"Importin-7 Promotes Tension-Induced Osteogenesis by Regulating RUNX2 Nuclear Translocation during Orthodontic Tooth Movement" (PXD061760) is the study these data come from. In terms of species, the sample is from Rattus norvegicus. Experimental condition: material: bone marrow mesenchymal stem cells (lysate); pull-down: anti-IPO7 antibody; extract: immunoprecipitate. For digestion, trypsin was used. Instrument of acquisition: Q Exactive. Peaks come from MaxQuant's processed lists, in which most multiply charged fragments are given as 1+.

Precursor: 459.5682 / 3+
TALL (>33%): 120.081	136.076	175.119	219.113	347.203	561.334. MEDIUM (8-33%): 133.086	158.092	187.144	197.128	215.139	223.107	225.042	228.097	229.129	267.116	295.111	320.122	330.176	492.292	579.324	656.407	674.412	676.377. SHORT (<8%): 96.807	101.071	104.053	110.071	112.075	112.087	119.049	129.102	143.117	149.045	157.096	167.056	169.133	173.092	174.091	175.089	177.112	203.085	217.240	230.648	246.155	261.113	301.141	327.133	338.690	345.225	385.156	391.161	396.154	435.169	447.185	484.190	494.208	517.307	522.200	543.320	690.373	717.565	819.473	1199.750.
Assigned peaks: 104.053 = Imm-M | 112.087 = Imm-R-NH3 | 136.076 = Imm-Y | 158.092 = y1-NH3 | 173.092 = internal-TA | 175.089 = internal-MA-CO | 175.119 = y1 | 187.144 = internal-LT-CO | 197.128 = internal-LT-H2O | 203.085 = internal-MA | 215.139 = internal-LT | 229.129 = y2-NH3 | 230.648 = y4 2+ | 246.155 = y2 | 267.116 = a2 | 295.111 = b2 | 330.176 = y3-NH3 | 347.203 = y3 | 435.169 = b4-H2O | 522.200 = b5-H2O | 543.320 = y5-H2O | 561.334 = y5 | 656.407 = y6-H2O | 674.412 = y6 | 819.473 = y7-H2O
Putative peptide: YMASSYLTLTAR [99%]
Modified residues: none; Formula: C61H97N15O19S; Calculated mass: 1375.6806 Da; Intensity explained: 60%; Precursor neutral mass: 1375.683 Da; Order not fixed by the main ion series: Y1-M2, A3-Y6